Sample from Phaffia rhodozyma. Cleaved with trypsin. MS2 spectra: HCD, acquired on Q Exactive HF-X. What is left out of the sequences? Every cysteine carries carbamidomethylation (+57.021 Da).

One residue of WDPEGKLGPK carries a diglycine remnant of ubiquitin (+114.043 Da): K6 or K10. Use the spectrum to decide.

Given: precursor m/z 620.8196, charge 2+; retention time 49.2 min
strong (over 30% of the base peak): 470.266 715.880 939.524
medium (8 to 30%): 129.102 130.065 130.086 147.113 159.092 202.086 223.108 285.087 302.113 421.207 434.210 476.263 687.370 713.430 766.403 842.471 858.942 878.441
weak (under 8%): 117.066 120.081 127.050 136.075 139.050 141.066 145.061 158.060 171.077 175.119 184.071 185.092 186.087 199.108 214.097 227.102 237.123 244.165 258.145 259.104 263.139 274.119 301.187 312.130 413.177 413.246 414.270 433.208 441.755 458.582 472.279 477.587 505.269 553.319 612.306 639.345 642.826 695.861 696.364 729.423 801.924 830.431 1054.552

The assignment to K6 agrees with y1 at 147.113, y2 at 244.165 and y3 at 301.187, while the assignment to K10 does not. WDPEGK[GG]LGPK, with K6 as the site.

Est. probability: 99%
Fragment matches:
147.11  y1
244.17  y2
301.19  y3
414.27  y4
713.43  y6
842.47  y7
939.52  y8
470.27  y8²⁺
1054.55  y9
302.11  b2
129.10  y1-H2O
130.09  y1-NH3
274.12  a2
612.31  precursor-NH3²⁺
199.11  PE-CO internal
227.10  PE internal
639.35  PEGK[GG]L internal
696.36  PEGK[GG]LG internal
159.09  immonium W